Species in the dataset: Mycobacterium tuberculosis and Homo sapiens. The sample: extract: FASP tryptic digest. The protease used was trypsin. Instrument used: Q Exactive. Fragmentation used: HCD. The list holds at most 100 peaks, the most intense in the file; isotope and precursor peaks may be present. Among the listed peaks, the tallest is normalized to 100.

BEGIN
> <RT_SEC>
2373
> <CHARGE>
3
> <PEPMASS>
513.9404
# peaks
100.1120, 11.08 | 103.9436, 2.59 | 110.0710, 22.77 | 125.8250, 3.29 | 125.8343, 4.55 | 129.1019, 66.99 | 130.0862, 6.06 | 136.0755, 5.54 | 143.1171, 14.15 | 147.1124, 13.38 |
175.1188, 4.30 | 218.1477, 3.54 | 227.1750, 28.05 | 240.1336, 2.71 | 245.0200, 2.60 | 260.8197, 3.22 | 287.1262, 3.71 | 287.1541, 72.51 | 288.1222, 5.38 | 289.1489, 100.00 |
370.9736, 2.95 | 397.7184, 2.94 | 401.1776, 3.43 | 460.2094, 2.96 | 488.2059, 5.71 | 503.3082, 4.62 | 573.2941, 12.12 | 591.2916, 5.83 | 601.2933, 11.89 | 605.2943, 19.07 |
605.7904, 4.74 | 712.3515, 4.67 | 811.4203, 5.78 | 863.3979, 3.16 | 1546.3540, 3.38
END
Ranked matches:
1) RDESLKVDEHLAK	99%
Mass error: -3.8 ppm
Bonds covered: 8 of 12
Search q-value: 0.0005
From protein: Annexin A3 (ANXA3, P12429)
Location: 164-176
Organism: Homo sapiens
Ion assignments: Imm-H at 110.0710, y_1-H2O+ at 129.1019, y_1-NH3+ at 130.0862, y_1+ at 147.1124, y_2+ at 218.1477, b_3+ at 401.1776, a_4+ at 460.2094, b_4+ at 488.2059, a_5+ at 573.2941, b_5+ at 601.2933, b_10++ at 605.2943, b_10++ isotope at 605.7904, y_6+ at 712.3515, y_7+ at 811.4203